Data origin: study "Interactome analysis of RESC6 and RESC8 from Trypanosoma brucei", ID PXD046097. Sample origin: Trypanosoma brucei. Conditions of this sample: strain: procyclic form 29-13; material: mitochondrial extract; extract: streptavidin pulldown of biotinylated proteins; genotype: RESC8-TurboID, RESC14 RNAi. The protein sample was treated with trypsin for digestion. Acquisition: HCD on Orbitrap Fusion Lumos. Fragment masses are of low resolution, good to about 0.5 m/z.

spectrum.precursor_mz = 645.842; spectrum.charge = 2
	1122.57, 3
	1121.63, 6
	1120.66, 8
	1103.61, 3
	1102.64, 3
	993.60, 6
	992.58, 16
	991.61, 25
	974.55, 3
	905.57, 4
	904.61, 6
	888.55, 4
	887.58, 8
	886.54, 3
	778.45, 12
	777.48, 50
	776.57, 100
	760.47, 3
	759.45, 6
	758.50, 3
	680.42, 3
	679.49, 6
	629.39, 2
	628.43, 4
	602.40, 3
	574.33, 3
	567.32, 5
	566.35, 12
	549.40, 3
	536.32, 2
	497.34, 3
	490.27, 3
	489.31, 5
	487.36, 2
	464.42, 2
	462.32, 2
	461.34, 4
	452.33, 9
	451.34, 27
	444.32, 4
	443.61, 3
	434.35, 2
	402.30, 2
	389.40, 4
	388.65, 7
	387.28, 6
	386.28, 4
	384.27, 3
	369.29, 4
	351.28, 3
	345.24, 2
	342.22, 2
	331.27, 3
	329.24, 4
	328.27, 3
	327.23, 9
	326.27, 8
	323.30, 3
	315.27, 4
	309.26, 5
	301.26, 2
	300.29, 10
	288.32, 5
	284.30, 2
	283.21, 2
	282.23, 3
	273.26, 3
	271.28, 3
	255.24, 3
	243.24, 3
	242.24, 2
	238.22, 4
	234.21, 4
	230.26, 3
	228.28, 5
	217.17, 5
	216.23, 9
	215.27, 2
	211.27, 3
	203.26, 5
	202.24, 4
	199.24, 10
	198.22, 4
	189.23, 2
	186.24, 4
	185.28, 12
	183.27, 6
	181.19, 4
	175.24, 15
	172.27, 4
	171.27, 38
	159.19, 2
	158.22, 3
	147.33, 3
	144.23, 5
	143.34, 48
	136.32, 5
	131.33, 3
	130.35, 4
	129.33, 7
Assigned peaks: y1 = 175.24, y2 = 288.32, y3 = 451.34, y4 = 566.35, y5 = 679.49, y6 = 776.57, y7 = 904.61, y8 = 991.61, y9 = 1120.66, b2 = 171.27, b3 = 300.29, b4 = 387.28, y1-NH3 = 158.22, y2-NH3 = 271.28, y3-NH3 = 434.35, y4-NH3 = 549.40, y6-H2O = 758.50, y7-H2O = 886.54, y7-NH3 = 887.58, y9-H2O = 1102.64, b3-H2O = 282.23, b4-H2O = 369.29, b5-H2O = 497.34, a2 = 143.34, y3 M+1 = 452.33, y4 M+1 = 567.32, y5 M+1 = 680.42, y6 M+1 = 777.48, y7-NH3 M+1 = 888.55, y7 M+1 = 905.57, y8 M+1 = 992.58, y9 M+1 = 1121.63
Putative peptide: GLESQPIDYLR, 99%
Calculated mass: 1289.6616 Da
Intensity explained: 61%
Bonds covered: 9 of 10
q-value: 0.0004
Source protein: Transmembrane protein (Tb03.48K5.720, Q582P1)
Location: 254-264
Measured neutral mass: 1289.669 Da
Order not fixed by the main ion series: G1-L2